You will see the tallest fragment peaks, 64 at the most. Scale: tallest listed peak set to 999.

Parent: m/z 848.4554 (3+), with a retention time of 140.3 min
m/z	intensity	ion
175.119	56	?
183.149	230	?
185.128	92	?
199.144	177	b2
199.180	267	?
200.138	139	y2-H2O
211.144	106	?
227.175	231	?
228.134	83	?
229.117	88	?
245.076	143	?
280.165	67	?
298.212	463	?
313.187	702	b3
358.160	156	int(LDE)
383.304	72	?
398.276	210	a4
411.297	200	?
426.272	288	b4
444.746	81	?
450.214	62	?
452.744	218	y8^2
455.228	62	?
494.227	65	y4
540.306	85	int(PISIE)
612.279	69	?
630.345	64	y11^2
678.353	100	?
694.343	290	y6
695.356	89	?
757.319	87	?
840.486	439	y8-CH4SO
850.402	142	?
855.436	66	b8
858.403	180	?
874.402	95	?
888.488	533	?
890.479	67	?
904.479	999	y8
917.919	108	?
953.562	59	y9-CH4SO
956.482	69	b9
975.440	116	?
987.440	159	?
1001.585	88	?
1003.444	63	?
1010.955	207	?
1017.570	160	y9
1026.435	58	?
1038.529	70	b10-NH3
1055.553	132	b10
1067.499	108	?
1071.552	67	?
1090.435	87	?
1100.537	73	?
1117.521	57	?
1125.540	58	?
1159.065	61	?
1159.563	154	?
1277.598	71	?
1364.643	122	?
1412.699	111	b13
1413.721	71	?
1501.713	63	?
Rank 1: VVNIPNSMTVLDELLPISIEM(ox)AK picked at isotope +1
Estimated confidence: 90%
Alternative assignments: none
Calculated monoisotopic mass: 2541.3434 Da | Neutral mass: 2542.344 Da (M+1 peak)

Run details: The sample was taken from Arabidopsis thaliana. Proteins were proteolysed with trypsin. The instrument used was Q Exactive Plus.